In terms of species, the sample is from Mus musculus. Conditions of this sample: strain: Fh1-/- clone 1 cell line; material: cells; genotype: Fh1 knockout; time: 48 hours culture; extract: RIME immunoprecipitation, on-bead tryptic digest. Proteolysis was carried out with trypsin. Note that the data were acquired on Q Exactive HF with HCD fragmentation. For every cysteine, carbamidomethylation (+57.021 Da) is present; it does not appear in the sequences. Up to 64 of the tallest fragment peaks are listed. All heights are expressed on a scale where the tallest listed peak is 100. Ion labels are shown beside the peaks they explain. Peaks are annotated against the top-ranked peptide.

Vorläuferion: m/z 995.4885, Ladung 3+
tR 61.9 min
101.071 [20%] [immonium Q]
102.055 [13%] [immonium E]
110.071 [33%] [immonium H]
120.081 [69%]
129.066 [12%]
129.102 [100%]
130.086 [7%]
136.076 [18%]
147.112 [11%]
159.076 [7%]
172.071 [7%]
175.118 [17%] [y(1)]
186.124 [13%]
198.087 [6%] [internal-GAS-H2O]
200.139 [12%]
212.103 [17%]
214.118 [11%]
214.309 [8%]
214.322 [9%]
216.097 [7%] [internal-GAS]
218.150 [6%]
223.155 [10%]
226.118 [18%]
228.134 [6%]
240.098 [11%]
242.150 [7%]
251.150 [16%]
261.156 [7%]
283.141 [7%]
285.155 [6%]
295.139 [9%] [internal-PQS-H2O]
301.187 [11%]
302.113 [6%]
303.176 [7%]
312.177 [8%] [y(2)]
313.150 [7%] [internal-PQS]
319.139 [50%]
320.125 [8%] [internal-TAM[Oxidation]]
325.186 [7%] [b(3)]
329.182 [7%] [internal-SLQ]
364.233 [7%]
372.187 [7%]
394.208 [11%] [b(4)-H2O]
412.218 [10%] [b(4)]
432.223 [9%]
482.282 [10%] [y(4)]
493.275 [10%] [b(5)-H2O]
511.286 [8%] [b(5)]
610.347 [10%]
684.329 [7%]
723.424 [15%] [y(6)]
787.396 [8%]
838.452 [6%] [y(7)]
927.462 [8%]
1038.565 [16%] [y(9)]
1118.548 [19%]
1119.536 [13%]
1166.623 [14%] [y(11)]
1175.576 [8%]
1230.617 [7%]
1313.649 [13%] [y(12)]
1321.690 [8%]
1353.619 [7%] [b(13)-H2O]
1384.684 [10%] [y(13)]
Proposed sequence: VPQSVVDDEDSSLQTAM[Oxidation]GASLDLQGLHR (90%)
PTMs: oxidation on M17 | Matched intensity: 32% | Bond coverage: 12 of 27 | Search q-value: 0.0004 | Species: Mus musculus | Measured neutral mass: 2983.444 Da | Residues whose order the peaks leave open: V1-Q3, V6-T15, G18-A19, S20-L21, L23-Q24, G25-L26